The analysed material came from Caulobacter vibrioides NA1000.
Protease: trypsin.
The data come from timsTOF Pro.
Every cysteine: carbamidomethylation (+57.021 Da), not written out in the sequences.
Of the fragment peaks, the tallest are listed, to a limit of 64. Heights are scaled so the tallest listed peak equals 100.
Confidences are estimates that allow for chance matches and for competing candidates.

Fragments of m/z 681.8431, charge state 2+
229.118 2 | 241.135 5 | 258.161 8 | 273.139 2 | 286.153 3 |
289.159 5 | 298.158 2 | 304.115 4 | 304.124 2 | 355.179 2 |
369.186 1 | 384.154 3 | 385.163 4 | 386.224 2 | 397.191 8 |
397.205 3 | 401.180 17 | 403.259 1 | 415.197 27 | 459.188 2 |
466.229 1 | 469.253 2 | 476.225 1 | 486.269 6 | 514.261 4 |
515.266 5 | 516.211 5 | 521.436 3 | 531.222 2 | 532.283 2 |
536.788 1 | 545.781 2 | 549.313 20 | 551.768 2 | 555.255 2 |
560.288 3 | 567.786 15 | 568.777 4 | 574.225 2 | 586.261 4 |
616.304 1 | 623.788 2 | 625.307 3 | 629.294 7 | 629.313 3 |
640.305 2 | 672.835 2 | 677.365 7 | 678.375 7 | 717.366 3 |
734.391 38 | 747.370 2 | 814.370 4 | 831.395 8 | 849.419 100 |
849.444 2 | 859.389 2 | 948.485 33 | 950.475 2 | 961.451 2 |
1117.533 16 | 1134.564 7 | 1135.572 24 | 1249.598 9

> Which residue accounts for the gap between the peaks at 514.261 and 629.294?
They sit 115.033 apart, and that matches aspartate (D) (residue mass 115.027).

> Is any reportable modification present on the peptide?
None to report.

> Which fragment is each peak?
289.16 y2 +NR, 549.31 y4 +FL, 677.37 y5 +Q, 734.39 y6 +G, 849.42 y7 +D, 948.49 y8 +V, 1134.56 y9 +W, 567.79 y9++, 1249.60 y10 +D, 229.12 b2 +ID, 415.20 b3 +W, 514.26 b4 +V, 629.29 b5 +D, 814.37 b7 +GQ, 532.28 y4-NH3, 717.37 y6-NH3, 466.23 y8-NH3++, 1117.53 y9-NH3, 486.27 a4, 672.84 p-H2O++, 258.16 WV-CO internal, 286.15 WV internal, 401.18 DWV internal, 516.21 DWVD internal

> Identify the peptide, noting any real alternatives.
IDWVDGQFLNR
Conf.: almost certain, 99%
Other contenders: nothing close

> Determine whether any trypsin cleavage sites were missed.
There are none.

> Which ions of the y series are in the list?
y2, y4, y5, y6, y7, y8, y9 and y10.

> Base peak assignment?
m/z 849.419, ion y7, the last 7 residues (DGQFLNR), charge 1+.